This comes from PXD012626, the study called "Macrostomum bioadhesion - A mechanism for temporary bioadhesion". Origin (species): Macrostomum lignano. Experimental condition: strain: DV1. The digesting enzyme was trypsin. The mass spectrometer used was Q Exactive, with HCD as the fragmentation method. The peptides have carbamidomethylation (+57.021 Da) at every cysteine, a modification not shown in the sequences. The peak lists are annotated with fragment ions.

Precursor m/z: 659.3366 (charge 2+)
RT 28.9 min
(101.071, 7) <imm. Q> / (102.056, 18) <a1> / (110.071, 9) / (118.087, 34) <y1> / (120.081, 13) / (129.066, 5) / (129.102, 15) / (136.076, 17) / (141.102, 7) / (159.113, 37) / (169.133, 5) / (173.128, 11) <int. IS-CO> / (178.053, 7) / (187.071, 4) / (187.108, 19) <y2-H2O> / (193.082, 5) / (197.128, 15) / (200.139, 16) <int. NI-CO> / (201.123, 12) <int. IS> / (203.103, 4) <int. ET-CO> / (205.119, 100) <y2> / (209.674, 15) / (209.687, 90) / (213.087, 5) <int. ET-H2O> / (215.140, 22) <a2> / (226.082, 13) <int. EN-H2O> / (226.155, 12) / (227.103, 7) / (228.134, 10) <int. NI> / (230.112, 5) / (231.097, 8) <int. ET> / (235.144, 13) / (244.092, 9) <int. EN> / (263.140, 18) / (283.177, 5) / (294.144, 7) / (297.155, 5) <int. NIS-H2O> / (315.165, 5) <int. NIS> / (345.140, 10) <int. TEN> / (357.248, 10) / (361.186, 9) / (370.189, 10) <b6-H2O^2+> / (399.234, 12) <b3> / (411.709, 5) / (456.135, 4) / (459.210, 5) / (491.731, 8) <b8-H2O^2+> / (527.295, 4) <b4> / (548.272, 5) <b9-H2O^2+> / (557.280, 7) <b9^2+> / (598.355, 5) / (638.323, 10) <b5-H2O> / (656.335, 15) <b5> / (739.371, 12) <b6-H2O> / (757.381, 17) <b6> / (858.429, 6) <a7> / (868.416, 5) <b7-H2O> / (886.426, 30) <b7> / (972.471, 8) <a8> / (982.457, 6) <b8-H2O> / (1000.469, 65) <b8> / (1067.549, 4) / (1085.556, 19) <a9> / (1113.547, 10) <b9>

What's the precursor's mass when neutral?
1316.659 Da, calculated as (m/z − 1.00728) × 2.

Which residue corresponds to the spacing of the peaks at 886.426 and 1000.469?
The spacing comes out at 114.043. That corresponds to asparagine (N), residue mass 114.043.

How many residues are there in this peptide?
Length: 11 residues.

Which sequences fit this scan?
EIRQETENISV (prob. 99%)

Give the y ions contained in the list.
y1 and y2.

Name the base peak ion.
The peak at m/z 205.119 is y2: the last 2 residues (SV), charge 1+.

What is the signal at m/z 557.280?
Ion b9^2+ is the peak at m/z 557.280: the first 9 residues (EIRQETENI), charge 2+.

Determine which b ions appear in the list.
b3, b4, b5, b6, b7, b8 and b9.